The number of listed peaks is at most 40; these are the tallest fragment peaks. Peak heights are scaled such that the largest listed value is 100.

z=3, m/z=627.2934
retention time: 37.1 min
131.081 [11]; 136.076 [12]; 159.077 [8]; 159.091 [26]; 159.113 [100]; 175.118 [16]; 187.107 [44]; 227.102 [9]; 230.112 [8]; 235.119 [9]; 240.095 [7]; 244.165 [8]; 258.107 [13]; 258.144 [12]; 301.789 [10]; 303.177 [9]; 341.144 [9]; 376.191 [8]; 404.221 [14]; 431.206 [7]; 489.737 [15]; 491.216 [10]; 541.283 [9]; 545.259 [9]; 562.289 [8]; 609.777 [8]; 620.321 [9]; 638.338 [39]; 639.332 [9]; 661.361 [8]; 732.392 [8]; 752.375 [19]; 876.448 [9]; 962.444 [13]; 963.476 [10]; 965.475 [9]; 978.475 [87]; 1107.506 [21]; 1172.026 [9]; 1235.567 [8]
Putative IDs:
1. SVASGGWQEPENPHTQR: 99%
Monoisotopic mass: 1878.8609 Da
Intensity explained: 79%
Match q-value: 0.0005
Order not fixed by the main ion series: S1-V2, S4-W7, P10-E11
Peak identities:
175.118 → y_1 +R
303.177 → y_2 +Q
404.221 → y_3 +T
541.283 → y_4 +H
638.338 → y_5 +P
752.375 → y_6 +N
978.475 → y_8 +PE
489.737 → y_8++
1107.506 → y_9 +E
1235.567 → y_10 +Q
187.107 → b_2 +SV
258.144 → b_3 +A
620.321 → y_5-H2O
545.259 → y_9-H2O++
609.777 → y_10-NH3++
159.113 → a_2
131.081 → int. AS-CO
159.077 → int. AS
227.102 → int. EP
230.112 → int. TQ
235.119 → int. PH
240.095 → int. QE-H2O
258.107 → int. QE
341.144 → int. PEN
159.091 → immonium W

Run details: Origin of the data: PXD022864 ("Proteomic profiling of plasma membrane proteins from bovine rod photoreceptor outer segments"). The study covers Bos taurus and Mus musculus. Experimental condition: material: retina serial section; section number: 5. Enzyme: trypsin. MS2 spectra: HCD, acquired on Q Exactive HF.